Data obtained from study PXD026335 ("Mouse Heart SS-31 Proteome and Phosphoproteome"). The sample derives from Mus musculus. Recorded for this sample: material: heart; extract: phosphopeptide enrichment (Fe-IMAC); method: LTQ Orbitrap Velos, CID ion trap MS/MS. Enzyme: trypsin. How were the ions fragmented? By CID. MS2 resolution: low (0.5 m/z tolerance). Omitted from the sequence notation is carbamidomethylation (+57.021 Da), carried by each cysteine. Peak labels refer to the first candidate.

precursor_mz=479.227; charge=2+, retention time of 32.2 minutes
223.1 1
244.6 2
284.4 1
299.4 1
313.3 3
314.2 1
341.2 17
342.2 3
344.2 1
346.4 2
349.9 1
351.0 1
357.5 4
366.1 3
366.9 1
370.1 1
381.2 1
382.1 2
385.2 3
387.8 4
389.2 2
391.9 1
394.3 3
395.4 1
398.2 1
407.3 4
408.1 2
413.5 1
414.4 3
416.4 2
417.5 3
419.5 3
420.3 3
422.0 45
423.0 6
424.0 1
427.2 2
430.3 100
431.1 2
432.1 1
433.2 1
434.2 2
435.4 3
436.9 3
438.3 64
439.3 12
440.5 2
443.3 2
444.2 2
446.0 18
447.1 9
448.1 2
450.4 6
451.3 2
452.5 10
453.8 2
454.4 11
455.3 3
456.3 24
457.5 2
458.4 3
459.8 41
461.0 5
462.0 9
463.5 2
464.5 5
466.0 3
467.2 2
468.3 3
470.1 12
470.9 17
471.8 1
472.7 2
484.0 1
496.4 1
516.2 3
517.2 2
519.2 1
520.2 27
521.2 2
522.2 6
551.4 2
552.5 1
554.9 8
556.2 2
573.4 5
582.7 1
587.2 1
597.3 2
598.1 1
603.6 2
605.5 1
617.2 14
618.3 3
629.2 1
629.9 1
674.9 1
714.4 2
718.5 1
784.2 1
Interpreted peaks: y3 = 341.2, y4 = 438.3, b4 = 520.2, b5 = 617.2, b3-H2O = 389.2, precursor-H3PO4 2+ = 430.3, precursor-H2O 2+ = 470.1, y4 M+1 = 439.3, b4 M+1 = 521.2, b5 M+1 = 618.3
Proposed sequence: [-17.0265]-QQS[+79.9663]LPPPK (prob. 95%)
Molecular formula: C40H65N10O15P | Monoisotopic mass: 956.4368 Da | Share of listed intensity explained: 41% | Backbone bonds with an ion: 2 of 7 | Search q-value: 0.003 | Order taken from the database: Q1-L4, P6-K8